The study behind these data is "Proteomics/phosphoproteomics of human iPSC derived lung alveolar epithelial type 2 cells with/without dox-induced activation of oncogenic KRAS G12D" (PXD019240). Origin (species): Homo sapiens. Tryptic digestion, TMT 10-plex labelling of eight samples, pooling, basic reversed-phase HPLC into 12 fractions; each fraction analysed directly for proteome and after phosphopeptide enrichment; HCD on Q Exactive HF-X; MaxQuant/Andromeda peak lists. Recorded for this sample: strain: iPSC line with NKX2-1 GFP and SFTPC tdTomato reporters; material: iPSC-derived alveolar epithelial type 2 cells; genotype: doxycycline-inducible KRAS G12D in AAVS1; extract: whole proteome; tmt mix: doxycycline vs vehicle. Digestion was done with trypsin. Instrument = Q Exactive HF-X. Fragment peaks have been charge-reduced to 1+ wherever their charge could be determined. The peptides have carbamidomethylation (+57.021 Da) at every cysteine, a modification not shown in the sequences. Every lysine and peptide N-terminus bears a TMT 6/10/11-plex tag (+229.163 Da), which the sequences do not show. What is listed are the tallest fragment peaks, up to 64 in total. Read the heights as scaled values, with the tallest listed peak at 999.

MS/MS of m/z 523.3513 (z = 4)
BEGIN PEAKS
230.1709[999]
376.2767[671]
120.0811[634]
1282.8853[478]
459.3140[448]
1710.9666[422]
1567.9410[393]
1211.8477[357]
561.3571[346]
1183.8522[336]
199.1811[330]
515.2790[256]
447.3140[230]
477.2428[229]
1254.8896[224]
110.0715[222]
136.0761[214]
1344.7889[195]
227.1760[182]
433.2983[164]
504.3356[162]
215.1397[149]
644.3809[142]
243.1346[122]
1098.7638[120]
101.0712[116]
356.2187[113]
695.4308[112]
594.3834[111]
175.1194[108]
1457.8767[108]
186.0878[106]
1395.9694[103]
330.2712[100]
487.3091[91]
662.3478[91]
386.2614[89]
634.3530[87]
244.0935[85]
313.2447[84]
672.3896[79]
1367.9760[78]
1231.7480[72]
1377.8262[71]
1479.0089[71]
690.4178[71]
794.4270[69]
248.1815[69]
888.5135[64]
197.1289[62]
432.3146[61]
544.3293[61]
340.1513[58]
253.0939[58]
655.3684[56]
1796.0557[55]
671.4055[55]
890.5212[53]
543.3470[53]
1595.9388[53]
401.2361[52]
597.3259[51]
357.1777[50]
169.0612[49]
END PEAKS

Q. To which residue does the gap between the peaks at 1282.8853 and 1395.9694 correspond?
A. For a gap of 113.0841, the match is leucine or isoleucine (L/I), with residue mass 113.0841.

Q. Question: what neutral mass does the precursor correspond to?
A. 2089.376 Da; that is (m/z − 1.00728) times 4.

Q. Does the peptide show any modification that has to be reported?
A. Modifications to report: none.

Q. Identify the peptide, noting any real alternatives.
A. KKPGLAITFAK
Posterior probability: 99%

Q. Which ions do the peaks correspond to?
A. 230.1709 = cleaved tag | 376.2767 = y1 | 120.0811 = F immonium | 1282.8853 = b6 | 1211.8477 = b5 | 1183.8522 = a5 | 447.3140 = y2 | 1254.8896 = a6 | 1098.7638 = b4 | 695.4308 = y4 | 594.3834 = y3 | 1395.9694 = b7 | 1367.9760 = a7 | 1479.0089 = b8-H2O

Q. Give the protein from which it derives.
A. Tyrosine-protein phosphatase non-receptor type 3 (PTPN3, P26045), residues 656 to 666.

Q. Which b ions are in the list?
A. b4, b5, b6 and b7.